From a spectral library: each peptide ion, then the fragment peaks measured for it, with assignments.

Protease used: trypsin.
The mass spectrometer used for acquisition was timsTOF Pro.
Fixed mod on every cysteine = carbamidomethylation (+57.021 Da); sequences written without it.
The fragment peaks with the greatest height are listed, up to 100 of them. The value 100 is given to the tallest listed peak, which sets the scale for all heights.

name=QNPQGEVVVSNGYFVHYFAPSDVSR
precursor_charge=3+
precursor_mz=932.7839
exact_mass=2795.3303
2554.232[100] y23
2796.327[89] precursor
2778.316[45]
2043.989[22] y18
2329.122[19] y21
1944.924[17] y17
2143.054[15] y19
2272.095[9] y20
1845.865[7] y16
1178.557[7] y10
2761.283[7]
736.323[5] b7-NH3
1757.819[5]
637.260[5] b6-NH3
2668.263[5] y24
878.434[5] y8
2537.210[5] y23-NH3
660.326[4] y6
2793.387[3]
620.228[3]
835.390[3] b8-NH3
1779.174[3]
753.349[3] b7
1041.490[3] y9
2556.549[3]
654.282[3] b6
2799.222[3]
2679.243[3]
2635.239[2]
719.298[2]
923.919[2]
361.217[2] y3
2163.997[2]
468.219[2] b4
509.223[2]
451.192[2] b4-NH3
757.380[2]
1514.736[2]
511.253[2] internal PQGEV
731.363[2] y7
929.390[2]
1178.564[2]
610.313[1] internal PQGEVV
412.182[1] internal PQGE
413.209[1]
1073.066[1]
745.350[1]
823.404[1]
820.732[1]
926.751[1]
1166.567[1]
639.257[1]
950.966[1]
243.106[1] b2
959.957[1] b17^2+
525.234[1] b5
1105.520[1]
708.308[1]
$$$$
How sure: 0.99

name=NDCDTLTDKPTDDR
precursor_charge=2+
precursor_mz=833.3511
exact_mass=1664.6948
1665.696[100] precursor
603.272[15] y5
1647.682[12]
1436.625[10] y12
731.367[8] y6
846.386[6] y7
947.436[6] y8
290.144[5] y2
505.134[4] b4
709.812[3] y12-H2O^2+
1551.648[3] y13
1621.669[3]
1664.828[3]
606.180[3] b5
835.406[3]
390.105[3] b3
1060.517[3] y9
638.805[2] y11^2+
917.335[2] b8-H2O
589.153[2] b5-NH3
703.343[2]
748.835[2]
578.186[2] a5
659.292[2]
550.165[2]
667.783[1]
1161.622[1]
947.477[1]
719.276[1]
784.892[1]
471.251[1]
598.281[1]
1306.168[1]
774.806[1]
448.148[1]
543.233[1]
224.451[1]
527.205[1]
588.188[1]
660.781[1]
698.317[1]
1630.161[1]
581.795[1]
929.429[1] y8-H2O
1435.578[1]
1593.613[1]
489.110[1]
202.078[1] a2
559.308[1]
674.244[1]
755.299[1]
1402.604[1]
$$$$
How sure: 0.99

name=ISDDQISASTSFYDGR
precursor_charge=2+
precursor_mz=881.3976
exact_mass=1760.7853
1090.477[100] y10
1762.798[63]
932.410[42] y8
559.234[42] b5
1743.776[29]
672.315[25] b6
1003.442[24] y9
845.377[21] y7
446.148[19] internal SDDQ
1203.566[18] y11
531.239[15] a5
657.296[15] y5
644.323[14] a6
872.388[14] precursor-H2O^2+
744.328[14] y6
759.348[14] b7
510.228[14] y4
542.209[11] b5-NH3
541.225[10] b5-H2O
830.383[10] b8
1762.686[10]
1622.739[8]
741.335[7] b7-H2O
1649.685[7]
698.337[7]
655.292[7] b6-NH3
1761.650[7]
724.312[6]
561.283[6]
2640.833[6]
771.829[6]
582.277[5]
1561.677[5] y14
1744.867[5]
873.437[5]
825.357[5]
848.339[5]
1725.752[5]
431.175[5] b4
713.344[5]
678.302[4]
627.296[4]
700.301[4]
318.093[4] internal SDD
1727.758[4]
666.317[4] y12^2+
699.296[4]
611.230[4]
232.141[4] y2
917.422[4] b9
448.208[4]
1472.455[3]
873.351[3]
872.932[3]
357.179[3]
448.192[3]
990.472[3]
646.257[3]
359.115[3]
428.144[3]
975.400[3]
1028.462[3]
544.256[3]
741.363[3]
654.302[3] b6-H2O
329.182[3] internal QIS
782.841[3]
1087.490[3] b11-H2O
317.107[3]
446.168[3]
612.308[3]
682.252[2]
628.256[2]
1046.451[2]
713.319[2]
761.817[2]
609.283[2]
746.233[2]
763.838[2]
430.196[2]
532.207[2]
874.835[2]
914.399[2] y8-H2O
523.217[2]
658.812[2]
672.342[2]
688.324[2]
820.371[2]
444.207[2] internal DQIS
472.209[2]
611.183[2]
700.343[2]
992.418[2]
715.212[2]
841.866[2]
678.237[2]
731.757[2]
758.207[2]
760.808[2]
413.173[2]
$$$$
How sure: 0.99